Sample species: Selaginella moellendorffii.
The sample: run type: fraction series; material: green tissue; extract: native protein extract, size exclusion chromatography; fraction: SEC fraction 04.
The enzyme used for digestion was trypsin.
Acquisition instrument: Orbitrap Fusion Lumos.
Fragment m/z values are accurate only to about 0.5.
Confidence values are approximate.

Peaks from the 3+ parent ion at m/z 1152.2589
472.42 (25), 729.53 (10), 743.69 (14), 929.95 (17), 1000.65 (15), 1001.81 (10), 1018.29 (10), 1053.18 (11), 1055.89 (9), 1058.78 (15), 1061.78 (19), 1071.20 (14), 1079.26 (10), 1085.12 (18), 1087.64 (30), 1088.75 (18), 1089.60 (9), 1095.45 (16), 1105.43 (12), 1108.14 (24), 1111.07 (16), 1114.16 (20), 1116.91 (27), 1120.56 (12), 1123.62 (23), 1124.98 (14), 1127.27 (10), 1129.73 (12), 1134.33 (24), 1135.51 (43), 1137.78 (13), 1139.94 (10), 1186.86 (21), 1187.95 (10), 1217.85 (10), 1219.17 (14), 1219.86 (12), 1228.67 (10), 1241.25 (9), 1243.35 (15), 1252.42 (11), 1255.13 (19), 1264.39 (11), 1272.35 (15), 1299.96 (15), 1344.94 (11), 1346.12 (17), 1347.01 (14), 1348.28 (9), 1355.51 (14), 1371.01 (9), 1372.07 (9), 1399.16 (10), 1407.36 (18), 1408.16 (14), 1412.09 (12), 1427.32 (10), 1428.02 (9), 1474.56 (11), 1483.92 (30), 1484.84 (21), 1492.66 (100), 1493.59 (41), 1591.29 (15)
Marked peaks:
| m/z | ion |
|---|---|
| 1492.66 | b29++ |
| 1135.51 | b22++ |
| 1087.64 | y10 |
| 472.42 | y4 |
| 1123.62 | y32+++ |
| 1186.86 | y11 |
| 1061.78 | b11 |
| 1088.75 | y10 isotope |
| 1407.36 | b27++ |
| 1299.96 | y12 |
| 1000.65 | y9 |
| 743.69 | y7 |
| 1187.95 | y11 isotope |
| 1001.81 | y9 isotope |
| 1371.01 | b14 |
| 1428.02 | y13 |
| 1372.07 | b14 isotope |
Candidate peptides:
  SKAETEAGETGPLVTEADIQQIVSAWTGIPVEK (fairly high)
PTMs: none; Chemical formula: C151H244N38O54; Calculated mass: 3453.7515 Da; Explained intensity: 36%; Bonds covered: 11 of 32; Neutral mass: 3453.755 Da; Order not fixed by the main ion series: K2-G11, P12-V14, T15-Q20, A25-W26, G28-I29, P30-K33